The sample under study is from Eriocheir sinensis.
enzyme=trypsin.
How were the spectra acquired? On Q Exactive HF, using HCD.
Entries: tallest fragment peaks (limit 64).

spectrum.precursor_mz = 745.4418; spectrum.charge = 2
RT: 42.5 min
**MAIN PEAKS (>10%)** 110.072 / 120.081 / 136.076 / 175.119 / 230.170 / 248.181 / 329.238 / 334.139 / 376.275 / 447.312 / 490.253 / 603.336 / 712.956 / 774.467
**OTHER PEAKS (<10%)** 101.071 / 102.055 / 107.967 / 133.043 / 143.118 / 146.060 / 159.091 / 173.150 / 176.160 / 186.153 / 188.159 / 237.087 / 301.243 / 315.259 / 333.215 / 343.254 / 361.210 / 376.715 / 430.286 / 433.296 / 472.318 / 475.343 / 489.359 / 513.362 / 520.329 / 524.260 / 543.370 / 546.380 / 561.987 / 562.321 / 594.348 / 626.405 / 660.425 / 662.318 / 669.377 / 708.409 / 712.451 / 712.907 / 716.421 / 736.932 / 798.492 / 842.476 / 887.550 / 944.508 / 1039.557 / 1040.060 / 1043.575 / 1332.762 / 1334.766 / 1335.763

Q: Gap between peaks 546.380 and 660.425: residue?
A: Peak-to-peak difference 114.045; matches asparagine (N), residue mass 114.043.

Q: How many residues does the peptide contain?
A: Its length is 9 residues.

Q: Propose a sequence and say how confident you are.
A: (tmt)-MELINNVAK(tmt) (confident, 99%)

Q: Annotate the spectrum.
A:
ion	m/z
y(1) +K(tmt)	376.28
y(2) +A	447.31
y(3) +V	546.38
y(4) +N	660.43
y(5) +N	774.47
y(6) +I	887.55
b(1) +(tmt)-M	361.21
b(2) +E	490.25
b(3) +L	603.34
b(4) +I	716.42
b(6) +NN	944.51
b(7) +V	1043.58
y(2)-NH3	430.29
a(1)	333.22
prec-NH3(2+)	736.93
imm(E)	102.06
tag ion	230.17

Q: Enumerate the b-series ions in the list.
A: b1, b2, b3, b4, b6 and b7.

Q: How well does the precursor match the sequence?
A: From the calculated m/z, 745.4443, an error of -3.3 ppm follows.